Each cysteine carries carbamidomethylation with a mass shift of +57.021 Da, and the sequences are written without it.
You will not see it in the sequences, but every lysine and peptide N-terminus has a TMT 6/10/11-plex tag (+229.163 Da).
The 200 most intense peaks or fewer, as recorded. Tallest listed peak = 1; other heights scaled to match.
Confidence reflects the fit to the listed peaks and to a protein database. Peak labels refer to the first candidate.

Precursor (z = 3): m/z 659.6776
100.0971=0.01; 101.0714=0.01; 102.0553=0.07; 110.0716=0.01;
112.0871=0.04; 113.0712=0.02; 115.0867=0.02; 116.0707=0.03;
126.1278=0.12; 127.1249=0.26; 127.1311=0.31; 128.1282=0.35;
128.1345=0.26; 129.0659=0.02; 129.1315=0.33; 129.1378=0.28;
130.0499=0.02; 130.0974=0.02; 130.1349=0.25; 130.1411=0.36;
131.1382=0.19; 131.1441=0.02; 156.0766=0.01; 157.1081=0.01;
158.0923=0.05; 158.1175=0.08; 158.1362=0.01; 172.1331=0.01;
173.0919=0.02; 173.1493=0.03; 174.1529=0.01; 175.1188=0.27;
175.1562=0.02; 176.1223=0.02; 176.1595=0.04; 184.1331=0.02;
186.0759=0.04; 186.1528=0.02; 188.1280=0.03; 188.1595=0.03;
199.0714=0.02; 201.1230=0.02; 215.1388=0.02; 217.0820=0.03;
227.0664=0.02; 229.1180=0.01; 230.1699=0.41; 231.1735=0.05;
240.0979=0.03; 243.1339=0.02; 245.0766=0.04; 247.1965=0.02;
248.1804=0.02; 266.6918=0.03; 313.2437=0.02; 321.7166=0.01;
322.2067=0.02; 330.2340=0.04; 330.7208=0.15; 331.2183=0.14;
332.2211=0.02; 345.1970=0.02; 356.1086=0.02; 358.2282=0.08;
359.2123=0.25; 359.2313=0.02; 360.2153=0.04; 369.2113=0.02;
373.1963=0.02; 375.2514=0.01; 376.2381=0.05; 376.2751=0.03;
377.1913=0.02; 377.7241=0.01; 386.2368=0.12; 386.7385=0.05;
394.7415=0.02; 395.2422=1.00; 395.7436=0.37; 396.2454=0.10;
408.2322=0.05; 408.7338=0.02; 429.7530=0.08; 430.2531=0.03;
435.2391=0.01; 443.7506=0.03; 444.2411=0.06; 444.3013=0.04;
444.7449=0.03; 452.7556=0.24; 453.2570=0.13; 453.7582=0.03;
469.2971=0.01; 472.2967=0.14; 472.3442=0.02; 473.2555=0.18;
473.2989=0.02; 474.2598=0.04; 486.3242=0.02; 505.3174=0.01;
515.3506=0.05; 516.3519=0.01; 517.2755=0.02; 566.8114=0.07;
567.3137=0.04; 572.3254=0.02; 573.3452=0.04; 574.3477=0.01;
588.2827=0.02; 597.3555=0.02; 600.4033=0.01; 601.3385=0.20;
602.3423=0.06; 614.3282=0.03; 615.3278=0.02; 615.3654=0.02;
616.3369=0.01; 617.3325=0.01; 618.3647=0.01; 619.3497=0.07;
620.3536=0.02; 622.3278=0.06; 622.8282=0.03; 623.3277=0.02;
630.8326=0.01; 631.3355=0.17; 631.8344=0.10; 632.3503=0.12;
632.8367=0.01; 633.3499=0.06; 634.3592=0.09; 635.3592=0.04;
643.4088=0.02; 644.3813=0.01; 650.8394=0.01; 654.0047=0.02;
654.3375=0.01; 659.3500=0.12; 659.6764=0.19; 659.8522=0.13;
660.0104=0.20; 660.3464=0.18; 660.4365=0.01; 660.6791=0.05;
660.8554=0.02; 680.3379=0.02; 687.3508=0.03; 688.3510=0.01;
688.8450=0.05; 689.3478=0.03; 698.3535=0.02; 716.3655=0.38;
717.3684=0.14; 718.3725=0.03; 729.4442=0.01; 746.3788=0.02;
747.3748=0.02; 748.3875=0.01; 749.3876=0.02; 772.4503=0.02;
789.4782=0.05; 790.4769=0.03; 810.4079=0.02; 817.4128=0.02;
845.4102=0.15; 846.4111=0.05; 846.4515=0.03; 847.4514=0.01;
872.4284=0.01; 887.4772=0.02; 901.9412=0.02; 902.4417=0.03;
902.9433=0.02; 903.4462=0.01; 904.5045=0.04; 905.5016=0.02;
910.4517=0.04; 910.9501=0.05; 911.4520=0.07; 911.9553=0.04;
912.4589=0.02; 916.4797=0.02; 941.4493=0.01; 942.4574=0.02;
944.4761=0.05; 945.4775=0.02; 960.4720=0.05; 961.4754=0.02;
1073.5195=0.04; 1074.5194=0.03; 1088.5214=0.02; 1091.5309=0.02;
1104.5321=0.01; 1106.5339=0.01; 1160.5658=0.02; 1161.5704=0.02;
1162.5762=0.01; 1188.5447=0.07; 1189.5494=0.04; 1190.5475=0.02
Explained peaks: 175.1188 [y1 +R] | 266.6918 [y2²⁺ +K] | 330.7208 [y3²⁺ +Q] | 789.4782 [y4 +E] | 395.2422 [y4²⁺] | 904.5045 [y5 +N(deam)] | 452.7556 [y5²⁺] | 517.2755 [y6²⁺ +E] | 566.8114 [y7²⁺ +V] | 631.3355 [y8²⁺ +E] | 688.8450 [y9²⁺ +N(deam)] | 359.2123 [b1 +E] | 472.2967 [b2 +L] | 601.3385 [b3 +E] | 716.3655 [b4 +N(deam)] | 845.4102 [b5 +E] | 944.4761 [b6 +V] | 1073.5195 [b7 +E] | 1188.5447 [b8 +N(deam)] | 157.1081 [y1-H2O] | 158.0923 [y1-NH3] | 515.3506 [y2-NH3] | 643.4088 [y3-NH3] | 322.2067 [y3-NH3²⁺] | 772.4503 [y4-NH3] | 386.2368 [y4-H2O²⁺] | 887.4772 [y5-NH3] | 443.7506 [y5-H2O²⁺] | 444.2411 [y5-NH3²⁺] | 622.3278 [y8-H2O²⁺] | 680.3379 [y9-NH3²⁺] | 698.3535 [b4-H2O] | 331.2183 [a1] | 444.3013 [a2] | 573.3452 [a3] | 817.4128 [a5] | 916.4797 [a6] | 654.0047 [p-NH3³⁺] | 659.6764 [p³⁺] | 201.1230 [internal EV-CO] | 215.1388 [internal LE-CO] | 217.0820 [internal EN(deam)-CO] | 227.0664 [internal EN(deam)-H2O] | 229.1180 [internal EV] | 243.1339 [internal LE] | 245.0766 [internal EN(deam)] | 486.3242 [internal QK] | 597.3555 [internal EQK-H2O] | 615.3654 [internal EQK] | 101.0714 [immonium Q] | 102.0553 [immonium E] | 112.0871 [immonium R-NH3] | 230.1699 [intact tag] | 126.1278 [reporter ion] | 127.1249 [reporter ion] | 127.1311 [reporter ion] | 128.1282 [reporter ion] | 128.1345 [reporter ion] | 129.1315 [reporter ion] | 129.1378 [reporter ion] | 130.1349 [reporter ion] | 130.1411 [reporter ion] | 131.1382 [reporter ion] | 131.1441 [reporter ion] | 176.1223 [y1 iso1] | 231.1735 [intact tag iso1] | 332.2211 [a1 iso1] | 360.2153 [b1 iso1] | 386.7385 [y4-H2O²⁺ iso1] | 395.7436 [y4²⁺ iso1] | 396.2454 [y4²⁺ iso2] | 444.7449 [y5-NH3²⁺ iso1] | 453.2570 [y5²⁺ iso1] | 453.7582 [y5²⁺ iso2] | 473.2989 [b2 iso1] | 516.3519 [y2-NH3 iso1] | 567.3137 [y7²⁺ iso1] | 574.3477 [a3 iso1] | 602.3423 [b3 iso1] | 622.8282 [y8-H2O²⁺ iso1] | 623.3277 [y8-H2O²⁺ iso2] | 631.8344 [y8²⁺ iso1] | 654.3375 [p-NH3³⁺ iso1] | 660.0104 [p³⁺ iso1] | 660.3464 [p³⁺ iso2] | 660.6791 [p³⁺ iso3] | 689.3478 [y9²⁺ iso1] | 717.3684 [b4 iso1] | 718.3725 [b4 iso2] | 790.4769 [y4 iso1] | 846.4111 [b5 iso1] | 905.5016 [y5 iso1] | 945.4775 [b6 iso1] | 1074.5194 [b7 iso1] | 1189.5494 [b8 iso1] | 1190.5475 [b8 iso2]
First choice: ELEN(deam)EVEN(deam)EQKR
Probability correct: 99%
Formula: C77[13C]8H139N19[15N]2O32; Calculated monoisotopic mass: 1976.0104 Da; Share of listed intensity explained: 76%; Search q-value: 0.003; Order not shown by the fragments: none

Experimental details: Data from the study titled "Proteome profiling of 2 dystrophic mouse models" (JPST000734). Material from Mus musculus was analysed. The sample: strain: C57BL/6 background; material: tibialis anterior muscle; health: mixed: healthy and Duchenne muscular dystrophy models; time: 16 weeks of age; multiplexed genotypes: wild type, mdx, mdx52 (3 mice each); fraction: IEF fraction 07. Proteolytic enzyme: trypsin. Spectra from Q Exactive, fragmentation method HCD.